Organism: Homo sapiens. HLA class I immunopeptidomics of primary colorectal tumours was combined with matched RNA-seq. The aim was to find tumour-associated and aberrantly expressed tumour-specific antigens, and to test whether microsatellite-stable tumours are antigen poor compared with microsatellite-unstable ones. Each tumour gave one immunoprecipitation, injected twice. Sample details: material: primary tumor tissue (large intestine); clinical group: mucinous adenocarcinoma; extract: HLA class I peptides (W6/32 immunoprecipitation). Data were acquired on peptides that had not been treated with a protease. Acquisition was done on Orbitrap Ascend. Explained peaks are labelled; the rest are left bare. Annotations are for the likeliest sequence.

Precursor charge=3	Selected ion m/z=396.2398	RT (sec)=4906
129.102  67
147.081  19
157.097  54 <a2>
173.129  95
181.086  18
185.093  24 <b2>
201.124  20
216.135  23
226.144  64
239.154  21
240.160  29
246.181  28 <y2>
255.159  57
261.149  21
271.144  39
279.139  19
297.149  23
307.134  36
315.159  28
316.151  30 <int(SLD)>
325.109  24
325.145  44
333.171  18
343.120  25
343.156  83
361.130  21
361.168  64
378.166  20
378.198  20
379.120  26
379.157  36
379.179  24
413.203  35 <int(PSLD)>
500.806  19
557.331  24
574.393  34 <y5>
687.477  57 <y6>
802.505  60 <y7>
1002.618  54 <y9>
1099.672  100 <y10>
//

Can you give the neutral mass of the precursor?
Mass (neutral) 1185.698 Da, computed as (m/z − 1.00728) × 3.

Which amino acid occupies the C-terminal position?
Valine, written V.

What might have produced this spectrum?
SPSLDLSKIKV
Confidence: very high, 99%
Other contenders: none found

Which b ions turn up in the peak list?
b2.

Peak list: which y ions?
y2, y5, y6, y7, y9 and y10.

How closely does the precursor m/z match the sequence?
The theoretical value, m/z 396.2396, yields a relative error of +0.6 ppm.